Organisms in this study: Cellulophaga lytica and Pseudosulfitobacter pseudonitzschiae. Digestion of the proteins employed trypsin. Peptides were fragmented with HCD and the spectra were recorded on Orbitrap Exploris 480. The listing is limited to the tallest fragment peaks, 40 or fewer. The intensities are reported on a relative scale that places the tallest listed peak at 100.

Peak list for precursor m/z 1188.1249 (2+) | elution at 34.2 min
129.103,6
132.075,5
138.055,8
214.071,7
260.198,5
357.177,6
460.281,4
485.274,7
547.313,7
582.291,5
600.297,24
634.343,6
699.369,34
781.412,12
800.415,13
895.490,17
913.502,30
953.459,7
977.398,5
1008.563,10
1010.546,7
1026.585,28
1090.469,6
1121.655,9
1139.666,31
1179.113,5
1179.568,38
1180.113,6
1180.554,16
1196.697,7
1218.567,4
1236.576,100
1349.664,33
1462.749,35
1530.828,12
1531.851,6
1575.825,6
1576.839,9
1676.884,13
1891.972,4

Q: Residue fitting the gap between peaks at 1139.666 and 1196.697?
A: Gap: 57.031 | Match: glycine (G) | Residue mass: 57.021

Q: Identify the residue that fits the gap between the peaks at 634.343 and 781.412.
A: It works out to 147.069, which fits phenylalanine (F) (residue mass 147.068).

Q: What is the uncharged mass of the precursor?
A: It is 2374.235 Da, since (m/z − 1.00728) × 2 gives that value.

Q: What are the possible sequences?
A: VAADKDVTILIGPEGDFSSAEIK, near certain, 99%

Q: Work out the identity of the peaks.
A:
129.103 → y(1)-H2O
260.198 → y(2)
357.177 → b(4)
460.281 → y(4)
485.274 → b(5)
547.313 → y(5)
582.291 → b(6)-H2O
600.297 → b(6)
634.343 → y(6)
699.369 → b(7)
781.412 → y(7)
800.415 → b(8)
895.490 → b(9)-H2O
913.502 → b(9)
953.459 → y(9)
1008.563 → b(10)-H2O
1026.585 → b(10)
1121.655 → b(11)-H2O
1139.666 → b(11)
1179.113 → precursor-H2O 2+
1179.568 → y(11)
1196.697 → b(12)
1218.567 → y(12)-H2O
1236.576 → y(12)
1349.664 → y(13)
1462.749 → y(14)
1575.825 → y(15)
1576.839 → b(16)-H2O
1676.884 → y(16)

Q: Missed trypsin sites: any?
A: Total missed: 1 (after K5).